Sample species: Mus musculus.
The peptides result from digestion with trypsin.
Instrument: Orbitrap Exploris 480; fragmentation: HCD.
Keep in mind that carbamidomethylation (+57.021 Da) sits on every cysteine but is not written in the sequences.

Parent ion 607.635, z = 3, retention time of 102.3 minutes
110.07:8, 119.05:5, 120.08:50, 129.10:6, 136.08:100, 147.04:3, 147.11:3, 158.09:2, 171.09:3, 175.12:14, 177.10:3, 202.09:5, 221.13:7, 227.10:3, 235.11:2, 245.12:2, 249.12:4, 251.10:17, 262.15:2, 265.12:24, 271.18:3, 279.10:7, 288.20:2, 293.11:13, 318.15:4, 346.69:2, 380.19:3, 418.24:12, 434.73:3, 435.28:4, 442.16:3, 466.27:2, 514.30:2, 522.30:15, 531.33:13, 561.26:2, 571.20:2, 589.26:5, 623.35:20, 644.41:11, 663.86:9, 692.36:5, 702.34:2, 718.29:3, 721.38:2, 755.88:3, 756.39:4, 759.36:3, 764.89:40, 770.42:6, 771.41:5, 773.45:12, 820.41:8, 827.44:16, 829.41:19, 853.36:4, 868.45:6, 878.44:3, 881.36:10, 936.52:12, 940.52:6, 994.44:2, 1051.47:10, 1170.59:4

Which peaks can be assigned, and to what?
mz,ion
175.12,y1 +R
288.20,y2 +I
522.30,y4 +SF
623.35,y5 +T
770.42,y6 +F
827.44,y7 +G
940.52,y8 +L
663.86,y11^2 +RTE
721.38,y12^2 +D
764.89,y13^2 +S
829.41,y14^2 +E
293.11,b2 +YE
881.36,b7
994.44,b8 +L
1051.47,b9 +G
158.09,y1-NH3
271.18,y2-NH3
418.24,y3-NH3
755.88,y13-H2O^2
820.41,y14-H2O^2
265.12,a2
853.36,a7
221.13,FT-CO internal
235.11,SF internal
249.12,FT internal
120.08,immonium F
136.08,immonium Y
756.39,y13-H2O^2+i

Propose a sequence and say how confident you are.
YESDRTELGFTSFIR
Match confidence: high

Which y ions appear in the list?
y1, y2, y4, y5, y6, y7, y8, y11, y12, y13 and y14.

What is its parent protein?
Protein disulfide-isomerase A5 (Pdia5, Q921X9), residues 486 to 500.

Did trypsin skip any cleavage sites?
1 found, after R5.